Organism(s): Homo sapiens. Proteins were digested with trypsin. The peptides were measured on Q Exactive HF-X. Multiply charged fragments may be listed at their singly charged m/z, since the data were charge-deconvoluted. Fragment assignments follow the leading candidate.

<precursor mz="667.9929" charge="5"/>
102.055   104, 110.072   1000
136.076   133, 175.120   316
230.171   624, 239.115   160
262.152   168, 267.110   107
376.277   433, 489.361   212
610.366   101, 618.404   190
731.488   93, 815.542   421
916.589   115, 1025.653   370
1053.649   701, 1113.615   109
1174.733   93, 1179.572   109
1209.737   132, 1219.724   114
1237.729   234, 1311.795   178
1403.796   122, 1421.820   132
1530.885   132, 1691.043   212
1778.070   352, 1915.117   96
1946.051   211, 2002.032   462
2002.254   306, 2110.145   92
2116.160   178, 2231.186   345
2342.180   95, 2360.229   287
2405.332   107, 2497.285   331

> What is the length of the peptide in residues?
The peptide has 22 residues.

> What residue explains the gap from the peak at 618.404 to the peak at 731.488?
A residue mass of 113.084, that of leucine or isoleucine (L/I), matches the observed gap of 113.084.

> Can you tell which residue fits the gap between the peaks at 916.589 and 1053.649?
The peaks are 137.060 apart, matching histidine (H) with residue mass 137.059.

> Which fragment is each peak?
imm. E: 102.055
imm. H: 110.072
whole tag: 230.171
internal-TH: 239.115
y1: 376.277
y2: 489.361
b7-H2O++: 610.366
y3: 618.404
y4: 731.488
b3: 815.542
b4: 916.589
a5: 1025.653
b5: 1053.649
a7: 1209.737
b7-H2O: 1219.724
b7: 1237.729
b9-H2O: 1403.796
b9: 1421.820
y11: 1691.043
y12: 1778.070
y13: 1915.117
b16: 2405.332

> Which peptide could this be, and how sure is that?
[TMT6plex]-K[TMT6plex]IDTHPSPSHSSTVK[TMT6plex]DSLIELK[TMT6plex]
Posterior probability: 0.99

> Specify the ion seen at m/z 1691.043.
m/z 1691.043 corresponds to y11, i.e. the last 11 residues (STVKDSLIELK), charge 1+.